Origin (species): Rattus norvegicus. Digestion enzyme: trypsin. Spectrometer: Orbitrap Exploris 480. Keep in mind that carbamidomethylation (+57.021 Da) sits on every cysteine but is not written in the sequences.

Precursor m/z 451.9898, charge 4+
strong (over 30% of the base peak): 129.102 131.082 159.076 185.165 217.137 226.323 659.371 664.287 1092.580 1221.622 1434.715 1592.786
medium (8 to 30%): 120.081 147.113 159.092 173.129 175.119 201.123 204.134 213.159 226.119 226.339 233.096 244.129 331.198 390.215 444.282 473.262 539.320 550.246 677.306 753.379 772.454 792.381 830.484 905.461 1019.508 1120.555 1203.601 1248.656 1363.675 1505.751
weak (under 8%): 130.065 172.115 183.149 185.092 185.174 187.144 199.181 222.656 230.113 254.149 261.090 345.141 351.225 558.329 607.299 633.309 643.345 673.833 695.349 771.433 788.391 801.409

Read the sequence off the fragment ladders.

The uncharged mass of the precursor at m/z 451.9898 (4+) is 1803.930 Da.

From the C-terminus, the y series, with water plus one proton (19.018) as its origin:
y1 147.113: +128.095 = K
y2 204.134: +57.021 = G
y3 390.215: +186.081 = W
y4 550.246: +160.031 = C(+57.02)
y5 664.287: +114.041 = N
y6 792.381: +128.094 = K
y7 905.461: +113.080 = L/I
y8 1019.508: +114.047 = N
y9 1120.555: +101.047 = T
y10 1248.656: +128.101 = K
y11 1363.675: +115.019 = D
y12 1434.715: +71.040 = A
y13 1505.751: +71.036 = A
y14 1592.786: +87.035 = S
Step from the last y ion to MH+: 212.15 = a gap consistent with L/I + V

The steps fix [gap 212.15]SAADKTNLKNCWGK, where a mass stands for residues that they leave open. L = Leu or Ile.

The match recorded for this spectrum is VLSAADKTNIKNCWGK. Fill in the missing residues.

212.15: VL, 212.152 by calculation
Calculated mass 1803.930 Da; observed 1803.930 Da.

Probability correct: 99%
Ion assignments: 129.102 [y1-H2O] | 131.082 [internal SA-CO] | 147.113 [y1] | 159.076 [internal SA] | 159.092 [immonium W] | 173.129 [internal LS-CO] | 185.165 [a2] | 201.123 [internal LS] | 204.134 [y2] | 213.159 [b2] | 230.113 [internal SAA] | 244.129 [internal DK] | 345.141 [internal SAAD] | 390.215 [y3] | 550.246 [y4] | 664.287 [y5] | 673.833 [y11-NH3 2+] | 753.379 [y13 2+] | 792.381 [y6] | 801.409 [b14 2+] | 905.461 [y7] | 1019.508 [y8] | 1120.555 [y9] | 1248.656 [y10] | 1363.675 [y11] | 1434.715 [y12] | 1505.751 [y13] | 1592.786 [y14]